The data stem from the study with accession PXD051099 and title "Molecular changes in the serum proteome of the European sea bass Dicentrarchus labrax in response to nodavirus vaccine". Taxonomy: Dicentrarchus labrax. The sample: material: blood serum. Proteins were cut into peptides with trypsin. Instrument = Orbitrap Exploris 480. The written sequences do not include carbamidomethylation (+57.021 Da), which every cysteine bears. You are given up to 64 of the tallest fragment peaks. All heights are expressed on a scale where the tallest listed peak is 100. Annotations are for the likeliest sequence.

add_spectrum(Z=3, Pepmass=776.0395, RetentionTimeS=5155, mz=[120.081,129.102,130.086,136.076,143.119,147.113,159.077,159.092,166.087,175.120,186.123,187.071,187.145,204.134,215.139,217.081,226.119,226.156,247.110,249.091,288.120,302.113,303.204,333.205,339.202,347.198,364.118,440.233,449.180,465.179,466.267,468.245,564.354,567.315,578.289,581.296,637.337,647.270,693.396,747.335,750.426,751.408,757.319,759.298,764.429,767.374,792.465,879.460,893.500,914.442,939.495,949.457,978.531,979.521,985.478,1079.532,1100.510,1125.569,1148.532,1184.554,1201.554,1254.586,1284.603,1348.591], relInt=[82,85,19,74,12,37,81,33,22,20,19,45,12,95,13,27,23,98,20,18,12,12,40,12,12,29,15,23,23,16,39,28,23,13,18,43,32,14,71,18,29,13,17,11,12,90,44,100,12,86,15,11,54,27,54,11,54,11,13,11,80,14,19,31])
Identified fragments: 147.113 [y1], 204.134 [y2], 303.204 [y3], 466.267 [y4], 581.296 [y5], 767.374 [y6], 914.442 [y7], 985.478 [y8], 1100.510 [y9], 1201.554 [y10], 1348.591 [y11], 187.071 [b2], 637.337 [b6], 750.426 [b7], 879.460 [b8], 440.233 [b8^2], 978.531 [b9], 1125.569 [b10], 129.102 [y1-H2O], 130.086 [y1-NH3], 186.123 [y2-H2O], 159.077 [a2], 217.081 [internal-TD], 226.119 [internal-PQ], 226.156 [internal-PK], 247.110 [internal-VM[Oxidation]], 249.091 [internal-M[Oxidation]T], 288.120 [internal-TDA], 302.113 [internal-WD], 339.202 [internal-PQL], 364.118 [internal-M[Oxidation]TD], 449.180 [internal-FWD], 465.179 [internal-WDY], 468.245 [internal-PQLE], 564.354 [internal-PKPQL], 567.315 [internal-PQLEV], 693.396 [internal-PKPQLE], 120.081 [imm F], 136.076 [imm Y], 159.092 [imm W]
Possible sequences:
1. DAPKPQLEVM[Oxidation]TDAFWDYVGK, probability 0.99
Chemical formula: C106H156N24O33S | Theoretical neutral mass: 2325.0987 Da | Protein: Apolipoprotein A-IV (A0A8C4DD04) | Taxon: Dicentrarchus labrax | Specificity: one end was not made by the enzyme | Order not shown by the fragments: D1-A2, P3-Q6